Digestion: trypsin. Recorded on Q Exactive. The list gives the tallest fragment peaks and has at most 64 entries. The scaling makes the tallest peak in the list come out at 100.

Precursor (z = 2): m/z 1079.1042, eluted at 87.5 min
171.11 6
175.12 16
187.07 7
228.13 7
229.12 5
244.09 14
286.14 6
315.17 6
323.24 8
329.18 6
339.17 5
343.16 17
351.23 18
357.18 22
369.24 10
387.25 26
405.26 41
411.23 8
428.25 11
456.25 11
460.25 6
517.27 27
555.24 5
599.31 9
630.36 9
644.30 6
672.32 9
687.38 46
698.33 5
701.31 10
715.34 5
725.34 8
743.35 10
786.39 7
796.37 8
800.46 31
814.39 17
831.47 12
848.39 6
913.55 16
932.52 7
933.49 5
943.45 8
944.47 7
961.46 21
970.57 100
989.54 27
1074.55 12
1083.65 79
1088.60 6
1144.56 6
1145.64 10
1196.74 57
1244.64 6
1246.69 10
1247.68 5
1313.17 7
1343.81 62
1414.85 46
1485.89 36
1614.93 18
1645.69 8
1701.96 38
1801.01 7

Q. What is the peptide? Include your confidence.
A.
* LGGEVSEAAFIIGLLGLGGVER [99%]

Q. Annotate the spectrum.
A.
175.12,y1
460.25,y4
517.27,y5
630.36,y6
687.38,y7
800.46,y8
913.55,y9
970.57,y10
1083.65,y11
1196.74,y12
1343.81,y13
1414.85,y14
1485.89,y15
1614.93,y16
1701.96,y17
1801.01,y18
171.11,b2
228.13,b3
357.18,b4
456.25,b5
672.32,b7
743.35,b8
814.39,b9
961.46,b10
1074.55,b11
1244.64,b13
339.17,b4-H2O
725.34,b8-H2O
796.37,b9-H2O
943.45,b10-H2O
329.18,a4
428.25,a5
786.39,a9
187.07,int GE
229.12,int EV
244.09,int GGE
286.14,int GEV
343.16,int GGEV
944.47,b10-H2O iso1

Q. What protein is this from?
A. Adenine phosphoribosyltransferase (apt, Q7N0N9), residues 145 to 166.